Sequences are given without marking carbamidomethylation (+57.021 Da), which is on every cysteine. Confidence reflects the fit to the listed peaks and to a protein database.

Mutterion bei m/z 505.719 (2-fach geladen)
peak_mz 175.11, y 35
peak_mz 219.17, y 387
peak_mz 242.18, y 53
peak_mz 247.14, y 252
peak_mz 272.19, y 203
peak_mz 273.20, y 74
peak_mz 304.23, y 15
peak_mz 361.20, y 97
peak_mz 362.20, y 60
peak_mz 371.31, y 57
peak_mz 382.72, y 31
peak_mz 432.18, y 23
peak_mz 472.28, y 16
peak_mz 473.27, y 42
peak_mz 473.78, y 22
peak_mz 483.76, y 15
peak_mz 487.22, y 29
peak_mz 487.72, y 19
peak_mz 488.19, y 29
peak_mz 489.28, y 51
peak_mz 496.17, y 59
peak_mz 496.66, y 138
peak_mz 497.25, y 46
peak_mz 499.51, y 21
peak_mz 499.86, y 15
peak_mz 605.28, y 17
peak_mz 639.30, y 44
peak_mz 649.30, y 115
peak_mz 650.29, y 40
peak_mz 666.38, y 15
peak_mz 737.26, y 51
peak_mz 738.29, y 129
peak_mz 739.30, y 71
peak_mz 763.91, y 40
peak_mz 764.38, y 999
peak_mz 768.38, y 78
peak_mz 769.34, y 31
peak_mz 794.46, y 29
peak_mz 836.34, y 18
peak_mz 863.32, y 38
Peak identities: 175.11 = y1, 219.17 = a2, 247.14 = b2, 304.23 = y2, 361.20 = y3, 362.20 = b3, 382.72 = y6 2+, 432.18 = y7 2+, 472.28 = y4-NH3, 489.28 = y4, 496.66 = parent-H2O 2+, 649.30 = y5, 650.29 = b5, 764.38 = y6, 836.34 = b7, 863.32 = y7
Top hit: FVDCQGER
Probability correct: 0.99
Next best: none
Cleavages seen: 7 of 7
Protein match: Phospho-2-dehydro-3-deoxyheptonate aldolase (AB1Y20_015825, A0AB34K1K0)
Protein positions: 84-91
Species: Prymnesium parvum
Observed mass: 1009.423 Da
Residues the ladder does not order: none

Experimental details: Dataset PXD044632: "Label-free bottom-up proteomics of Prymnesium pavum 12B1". The sample material stems from Prymnesium parvum. Cleaved with trypsin. Run on Orbitrap Fusion, fragmented with CID. Fragment masses are of low resolution, good to about 0.5 m/z.